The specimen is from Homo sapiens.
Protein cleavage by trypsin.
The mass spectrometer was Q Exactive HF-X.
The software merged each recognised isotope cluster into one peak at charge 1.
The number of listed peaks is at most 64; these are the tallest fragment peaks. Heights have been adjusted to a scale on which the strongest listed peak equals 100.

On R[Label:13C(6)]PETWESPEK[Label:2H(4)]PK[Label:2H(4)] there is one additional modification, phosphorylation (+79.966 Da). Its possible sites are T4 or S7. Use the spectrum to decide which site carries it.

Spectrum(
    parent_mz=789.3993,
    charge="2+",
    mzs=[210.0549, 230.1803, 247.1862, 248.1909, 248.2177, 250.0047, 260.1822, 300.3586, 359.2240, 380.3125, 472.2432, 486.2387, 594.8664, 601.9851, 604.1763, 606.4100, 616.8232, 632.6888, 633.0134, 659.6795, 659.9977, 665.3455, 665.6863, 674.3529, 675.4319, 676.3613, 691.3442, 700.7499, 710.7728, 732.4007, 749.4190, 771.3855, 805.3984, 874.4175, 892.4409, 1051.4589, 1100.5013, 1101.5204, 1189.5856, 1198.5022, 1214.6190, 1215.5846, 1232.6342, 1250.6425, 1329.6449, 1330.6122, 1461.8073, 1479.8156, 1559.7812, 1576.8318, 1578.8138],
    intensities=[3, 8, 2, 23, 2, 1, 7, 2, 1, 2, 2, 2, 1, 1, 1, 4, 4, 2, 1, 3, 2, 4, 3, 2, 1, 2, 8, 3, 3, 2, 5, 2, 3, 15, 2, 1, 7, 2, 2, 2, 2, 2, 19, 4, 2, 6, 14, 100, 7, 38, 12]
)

It is S7, and not T4, that fits b5 at 676.3613 and b6 at 805.3984. The site of modification is S7; the peptide is R[Label:13C(6)]PETWES[Phospho]PEK[Label:2H(4)]PK[Label:2H(4)].

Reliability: 99%
Marked peaks:
* 230.1803 = y2-18
* 248.1909 = y2
* 260.1822 = b2
* 359.2240 = internal PEK[Label:2H(4)]
* 380.3125 = y3
* 486.2387 = b8-98(2+)
* 606.4100 = y5
* 616.8232 = b10-98(2+)
* 665.3455 = b11-98(2+)
* 675.4319 = y6-98
* 676.3613 = b5
* 805.3984 = b6
* 874.4175 = b7-98
* 1051.4589 = b8-18
* 1100.5013 = b9-98
* 1189.5856 = y9
* 1198.5022 = b9
* 1232.6342 = b10-98
* 1330.6122 = b10